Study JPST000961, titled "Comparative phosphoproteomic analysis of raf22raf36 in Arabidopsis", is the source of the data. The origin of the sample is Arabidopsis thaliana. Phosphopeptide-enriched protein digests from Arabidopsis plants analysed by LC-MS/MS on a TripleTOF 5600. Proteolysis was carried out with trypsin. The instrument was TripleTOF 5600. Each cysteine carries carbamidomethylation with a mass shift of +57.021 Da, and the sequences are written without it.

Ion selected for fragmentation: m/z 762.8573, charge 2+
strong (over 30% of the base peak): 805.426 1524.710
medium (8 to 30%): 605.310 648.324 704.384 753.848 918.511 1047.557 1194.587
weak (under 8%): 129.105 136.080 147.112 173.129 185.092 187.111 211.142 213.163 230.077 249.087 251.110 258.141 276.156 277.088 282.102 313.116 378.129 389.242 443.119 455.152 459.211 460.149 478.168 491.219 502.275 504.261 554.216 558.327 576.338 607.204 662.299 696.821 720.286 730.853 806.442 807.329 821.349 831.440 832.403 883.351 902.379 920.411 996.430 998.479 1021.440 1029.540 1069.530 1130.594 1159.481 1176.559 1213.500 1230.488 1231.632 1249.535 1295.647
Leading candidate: NDTM(ox)ELTVTDIEK (prob. 0.99)
Mods: oxidation on M4
Theoretical neutral mass: 1523.7025 Da
Cleavages seen: 11 of 12
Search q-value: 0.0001
Source protein: ATP synthase subunit delta, chloroplastic (ATPD, Q9SSS9)
Species: Arabidopsis thaliana
Residues whose order the peaks leave open: N1-D2
Labelled peaks:
- y1, 147.112
- y2, 276.156
- y3, 389.242
- y4, 504.261
- y5, 605.310
- y6, 704.384
- y7, 805.426
- y8, 918.511
- y9, 1047.557
- y10, 1194.587
- y11, 1295.647
- y11 2+, 648.324
- b2, 230.077
- b4, 478.168
- b5, 607.204
- b6, 720.286
- b7, 821.349
- b8, 920.411
- b9, 1021.440
- y2-H2O, 258.141
- y9-H2O, 1029.540
- y10-CH4SO, 1130.594
- y10-H2O, 1176.559
- y12-H2O 2+, 696.821
- b3-H2O, 313.116
- b4-H2O, 460.149
- b8-H2O, 902.379
- prec-H2O 2+, 753.848
- prec, 1524.710
- internal-TDIE, 459.211
- internal-TM(ox)EL, 491.219